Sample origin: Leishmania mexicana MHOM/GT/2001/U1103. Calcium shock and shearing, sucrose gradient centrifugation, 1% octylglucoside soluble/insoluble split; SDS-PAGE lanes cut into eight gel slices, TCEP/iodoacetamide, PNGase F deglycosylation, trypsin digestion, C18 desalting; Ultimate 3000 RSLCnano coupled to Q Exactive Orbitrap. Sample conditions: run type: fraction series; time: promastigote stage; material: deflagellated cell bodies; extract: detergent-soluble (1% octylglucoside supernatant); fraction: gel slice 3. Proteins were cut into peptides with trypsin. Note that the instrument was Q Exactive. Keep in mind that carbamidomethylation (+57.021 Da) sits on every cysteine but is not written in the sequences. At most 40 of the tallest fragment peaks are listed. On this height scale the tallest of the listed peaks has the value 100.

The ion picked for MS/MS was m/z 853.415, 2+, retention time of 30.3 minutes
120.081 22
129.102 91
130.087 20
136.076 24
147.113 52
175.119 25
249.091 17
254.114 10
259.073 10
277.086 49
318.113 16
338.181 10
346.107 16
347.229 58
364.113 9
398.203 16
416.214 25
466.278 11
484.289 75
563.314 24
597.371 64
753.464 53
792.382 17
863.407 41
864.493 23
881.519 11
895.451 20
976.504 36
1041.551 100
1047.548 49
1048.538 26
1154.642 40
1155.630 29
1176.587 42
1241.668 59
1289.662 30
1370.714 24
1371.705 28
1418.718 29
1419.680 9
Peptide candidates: {"STM(ox)ESLCQGVLHSIK": "high, 99%"}
Chemical formula: C70H120N20O25S2; Theoretical neutral mass: 1704.8175 Da; Matched intensity: 60%; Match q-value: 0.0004; Organism: Leishmania mexicana; Precursor neutral mass: 1704.815 Da
Peak labels: {"147.113": "y1", "347.229": "y3", "484.289": "y4", "597.371": "y5", "753.464": "y7", "881.519": "y8", "1041.551": "y9", "1154.642": "y10", "1241.668": "y11", "1370.714": "y12", "129.102": "y1-H2O", "130.087": "y1-NH3", "466.278": "y4-H2O", "864.493": "y8-NH3", "318.113": "b3-H2O", "249.091": "internal-TM(ox)", "259.073": "internal-M(ox)E-H2O", "277.086": "internal-M(ox)E", "338.181": "internal-LHS"}